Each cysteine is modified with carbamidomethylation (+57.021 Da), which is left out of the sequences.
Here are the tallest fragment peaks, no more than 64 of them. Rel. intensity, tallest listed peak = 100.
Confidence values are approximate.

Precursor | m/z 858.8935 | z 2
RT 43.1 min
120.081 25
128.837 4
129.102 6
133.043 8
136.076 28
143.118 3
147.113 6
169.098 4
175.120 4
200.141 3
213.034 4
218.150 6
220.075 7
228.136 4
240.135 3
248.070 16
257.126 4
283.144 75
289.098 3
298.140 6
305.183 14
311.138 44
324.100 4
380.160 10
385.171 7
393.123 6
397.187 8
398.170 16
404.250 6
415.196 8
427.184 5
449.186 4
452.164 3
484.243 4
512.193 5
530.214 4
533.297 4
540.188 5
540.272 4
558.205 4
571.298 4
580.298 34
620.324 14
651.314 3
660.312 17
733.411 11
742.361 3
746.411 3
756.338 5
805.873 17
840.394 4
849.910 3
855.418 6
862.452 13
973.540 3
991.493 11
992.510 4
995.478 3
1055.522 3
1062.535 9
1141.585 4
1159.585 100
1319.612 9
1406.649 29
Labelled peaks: y1 +K 147.113 | y2 +A 218.150 | y3 +S 305.183 | y4 +V 404.250 | y5 +E 533.297 | y6 +S 620.324 | y7 +L 733.411 | y8 +E 862.452 | y9 +E 991.493 | y10 +A 1062.535 | y11 +P 1159.585 | y11++ 580.298 | y12 +C 1319.612 | y12++ 660.312 | y13 +S 1406.649 | b2 +FY 311.138 | b3 +S 398.170 | b4 +C 558.205 | y1-H2O 129.102 | y2-H2O 200.141 | y11-H2O 1141.585 | y11-H2O++ 571.298 | y12-H2O++ 651.314 | b3-H2O 380.160 | b4-H2O 540.188 | a2 283.144 | internal PA 169.098 | internal SC-CO 220.075 | internal SC 248.070 | internal PAE 298.140 | internal PAEE 427.184 | immonium F 120.081 | immonium C(cam) 133.043 | immonium Y 136.076
Likeliest peptide: FYSCPAEELSEVSAK
Confidence in the match: 99%
Formula: C75H113N17O27S
Precursor mass error: +0.7 ppm
Bonds covered: 13 of 14
From protein: Glutaredoxin 3 (PSYICH_LOCUS1721, A0A9P0CLJ3)
Taxon: Psylliodes chrysocephalus
Neutral mass: 1715.772 Da

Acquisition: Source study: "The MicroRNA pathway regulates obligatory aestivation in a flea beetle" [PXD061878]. Source organism: Psylliodes chrysocephalus. Conditions of this sample: material: whole body, adult females (pool of 4). Digestion was done with trypsin. The mass spectrometer used was Q Exactive, with HCD as the fragmentation method.